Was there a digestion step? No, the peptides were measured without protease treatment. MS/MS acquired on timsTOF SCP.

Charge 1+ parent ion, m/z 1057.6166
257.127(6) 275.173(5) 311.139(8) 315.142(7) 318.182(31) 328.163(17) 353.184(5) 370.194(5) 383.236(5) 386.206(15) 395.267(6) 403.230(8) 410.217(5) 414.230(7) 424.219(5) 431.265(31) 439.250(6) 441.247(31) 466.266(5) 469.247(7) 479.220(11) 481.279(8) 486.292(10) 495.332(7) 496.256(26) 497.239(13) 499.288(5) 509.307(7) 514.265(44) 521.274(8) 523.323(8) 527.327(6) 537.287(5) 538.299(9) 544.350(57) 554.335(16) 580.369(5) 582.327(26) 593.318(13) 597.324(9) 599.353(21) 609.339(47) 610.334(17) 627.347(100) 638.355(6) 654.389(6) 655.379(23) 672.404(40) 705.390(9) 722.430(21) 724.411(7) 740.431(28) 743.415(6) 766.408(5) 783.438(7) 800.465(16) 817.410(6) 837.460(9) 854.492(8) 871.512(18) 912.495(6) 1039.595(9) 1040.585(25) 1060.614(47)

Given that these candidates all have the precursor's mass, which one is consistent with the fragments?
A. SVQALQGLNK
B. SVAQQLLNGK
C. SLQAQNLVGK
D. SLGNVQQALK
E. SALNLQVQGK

Answer B: SVAQQLLNGK.

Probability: 99%
Assigned peaks:
ion	m/z
int. QQ	257.127
y3	318.182
int. AQQ	328.163
b4	386.206
y4	431.265
int. AQQL	441.247
b5-18	496.256
b5-17	497.239
b5	514.265
y5-17	527.327
y5	544.350
a6	599.353
b6-18	609.339
b6-17	610.334
b6	627.347
y6-17	655.379
y6	672.404
b7-18	722.430
b7	740.431
y7-17	783.438
y7	800.465
b8-17	837.460
b8	854.492
y8	871.512
parent-18	1039.595
parent-17	1040.585